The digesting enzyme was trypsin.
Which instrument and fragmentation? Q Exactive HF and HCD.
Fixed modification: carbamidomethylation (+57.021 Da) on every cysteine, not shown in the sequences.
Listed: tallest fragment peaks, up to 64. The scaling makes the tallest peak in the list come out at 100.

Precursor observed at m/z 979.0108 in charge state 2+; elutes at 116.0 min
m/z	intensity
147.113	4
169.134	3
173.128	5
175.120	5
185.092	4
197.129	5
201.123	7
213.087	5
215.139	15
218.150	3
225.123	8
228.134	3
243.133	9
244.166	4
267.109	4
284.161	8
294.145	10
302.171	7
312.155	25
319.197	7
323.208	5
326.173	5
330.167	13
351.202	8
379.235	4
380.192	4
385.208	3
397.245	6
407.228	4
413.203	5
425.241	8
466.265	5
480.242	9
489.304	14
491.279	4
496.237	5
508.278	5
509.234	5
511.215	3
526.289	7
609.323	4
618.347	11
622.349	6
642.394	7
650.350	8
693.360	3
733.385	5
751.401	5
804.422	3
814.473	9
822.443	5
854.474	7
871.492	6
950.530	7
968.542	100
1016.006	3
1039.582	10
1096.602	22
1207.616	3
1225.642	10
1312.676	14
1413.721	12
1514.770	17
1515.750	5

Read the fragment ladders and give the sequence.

The 2+ precursor at m/z 979.0108 corresponds to a neutral mass of 1956.007 Da.

Take water plus a proton (19.018) as the start and read the y series from the C-terminus:
y1 147.113: +128.095 = K
y2 218.150: +71.037 = A
y3 319.197: +101.047 = T
y5 489.304: +170.107 = a gap that fits A + V, or G + L/I (order open)
y6 618.347: +129.043 = E
y8 814.473: +196.126 = a gap that fits P + V (order open)
y9 871.492: +57.019 = G
y10 968.542: +97.050 = P
y11 1039.582: +71.040 = A
y12 1096.602: +57.020 = G
y13 1225.642: +129.040 = E
y14 1312.676: +87.034 = S
y15 1413.721: +101.045 = T
y16 1514.770: +101.049 = T
MH+ exceeds the last y ion by 442.24, corresponding to residues left unassigned

Stepping through the b ions from the N-terminus, beginning from a proton (1.007):
b2 243.133: +242.126 = a gap that fits E + L/I, or K + N (order open)
b3 330.167: +87.034 = S

Given the precursor mass, the b ion at 330.167 and the y ion at 1514.770 break bonds that are 113.08 apart: L/I

Putting the steps together: <242.126>SLTTSEGAPG<196.126>E<170.107>TAK. This is not a full sequence. Read L as L or I.

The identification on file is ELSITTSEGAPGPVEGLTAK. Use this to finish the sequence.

- EL: calculated 242.127, observed 242.126
- PV: calculated 196.121, observed 196.126
- GL: calculated 170.106, observed 170.107
Peptide mass: 1956.005 Da (calculated).

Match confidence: 99%
Marked peaks:
* 147.113 = y1
* 218.150 = y2
* 319.197 = y3
* 489.304 = y5
* 618.347 = y6
* 814.473 = y8
* 871.492 = y9
* 968.542 = y10
* 1039.582 = y11
* 1096.602 = y12
* 1225.642 = y13
* 1312.676 = y14
* 1413.721 = y15
* 1514.770 = y16
* 243.133 = b2
* 330.167 = b3
* 201.123 = y2-17
* 950.530 = y10-18
* 225.123 = b2-18
* 312.155 = b3-18
* 425.241 = b4-18
* 526.289 = b5-18
* 215.139 = a2
* 302.171 = a3
* 169.134 = int(PV-28)
* 197.129 = int(PV)
* 326.173 = int(PVE)
* 351.202 = int(PGPV)
* 480.242 = int(PGPVE)